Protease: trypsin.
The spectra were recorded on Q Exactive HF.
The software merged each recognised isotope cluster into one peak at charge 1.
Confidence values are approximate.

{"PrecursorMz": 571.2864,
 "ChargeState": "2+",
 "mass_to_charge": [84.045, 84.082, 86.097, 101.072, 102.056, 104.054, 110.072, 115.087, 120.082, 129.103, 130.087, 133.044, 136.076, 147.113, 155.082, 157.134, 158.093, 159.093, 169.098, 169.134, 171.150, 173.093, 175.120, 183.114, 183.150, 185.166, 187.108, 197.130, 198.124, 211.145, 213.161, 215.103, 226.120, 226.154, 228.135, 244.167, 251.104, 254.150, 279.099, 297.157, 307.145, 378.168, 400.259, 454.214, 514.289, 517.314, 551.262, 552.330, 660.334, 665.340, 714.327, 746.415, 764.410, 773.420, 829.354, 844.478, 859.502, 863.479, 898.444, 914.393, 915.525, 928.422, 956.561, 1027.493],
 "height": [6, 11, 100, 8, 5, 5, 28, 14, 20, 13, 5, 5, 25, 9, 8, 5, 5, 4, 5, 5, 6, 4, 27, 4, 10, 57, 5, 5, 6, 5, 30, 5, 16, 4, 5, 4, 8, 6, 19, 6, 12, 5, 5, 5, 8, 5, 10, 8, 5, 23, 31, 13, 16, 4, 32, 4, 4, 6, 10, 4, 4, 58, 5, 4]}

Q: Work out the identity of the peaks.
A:
175.120	y1 +R
665.340	y5
764.410	y6 +V
863.479	y7 +V
279.099	b2 +YD
378.168	b3 +V
158.093	y1-17
251.104	a2
84.045	Imm-Q-17
101.072	Imm-Q
120.082	Imm-F
136.076	Imm-Y

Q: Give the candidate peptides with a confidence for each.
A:
1. YDVVSFQQR, 99%

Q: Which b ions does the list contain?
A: b2 and b3.

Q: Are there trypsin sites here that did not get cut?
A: Count: 0.